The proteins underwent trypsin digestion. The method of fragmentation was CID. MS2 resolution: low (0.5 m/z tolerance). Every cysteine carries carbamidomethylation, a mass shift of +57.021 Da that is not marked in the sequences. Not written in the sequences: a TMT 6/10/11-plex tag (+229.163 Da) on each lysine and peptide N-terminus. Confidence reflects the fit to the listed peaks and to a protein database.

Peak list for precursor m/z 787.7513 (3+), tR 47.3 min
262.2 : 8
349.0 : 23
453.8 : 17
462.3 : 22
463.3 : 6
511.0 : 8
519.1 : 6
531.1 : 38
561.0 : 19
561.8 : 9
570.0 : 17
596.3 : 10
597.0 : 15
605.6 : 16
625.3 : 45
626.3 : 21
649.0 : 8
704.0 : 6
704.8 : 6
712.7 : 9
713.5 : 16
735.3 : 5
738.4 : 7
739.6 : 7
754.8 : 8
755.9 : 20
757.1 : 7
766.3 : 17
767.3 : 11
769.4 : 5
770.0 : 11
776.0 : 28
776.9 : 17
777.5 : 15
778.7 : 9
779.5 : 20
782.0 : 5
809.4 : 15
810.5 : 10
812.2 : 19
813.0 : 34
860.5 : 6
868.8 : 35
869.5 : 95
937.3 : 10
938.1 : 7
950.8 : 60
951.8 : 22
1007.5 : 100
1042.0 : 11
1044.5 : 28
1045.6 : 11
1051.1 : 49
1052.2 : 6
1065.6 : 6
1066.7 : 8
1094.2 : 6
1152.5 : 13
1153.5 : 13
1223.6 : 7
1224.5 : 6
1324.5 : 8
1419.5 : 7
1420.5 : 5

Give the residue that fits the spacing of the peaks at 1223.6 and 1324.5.
The difference is 100.9, which corresponds to threonine (T), residue mass 101.0.

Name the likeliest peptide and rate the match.
EHAQAGTLTASQQAIYLSSR
Reliability: 99%
Lower-ranked matches: n/a

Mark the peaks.
262.2: y2 | 349.0: y3 | 462.3: y4 | 625.3: y5 | 738.4: y6 | 809.4: y7 | 937.3: y8 | 1065.6: y9 | 1152.5: y10 | 1223.6: y11 | 1324.5: y12 | 770.0: y14++ | 766.3: b5 | 519.1: b8++ | 570.0: b9++ | 605.6: b10++ | 649.0: b11++ | 712.7: b12++ | 812.2: b14++ | 868.8: b15++ | 950.8: b16++ | 1007.5: b17++ | 1094.2: b19++ | 596.3: b10-H2O++ | 704.0: b12-H2O++ | 1042.0: b18-NH3++ or b18-H2O++ | 782.0: precursor-H2O+++ | 463.3: y4 isotope | 626.3: y5 isotope | 767.3: b5 isotope | 1224.5: y11 isotope

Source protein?
Brain-enriched guanylate kinase-associated protein (Begain, Q68EF6, Mus musculus), residues 311 to 330.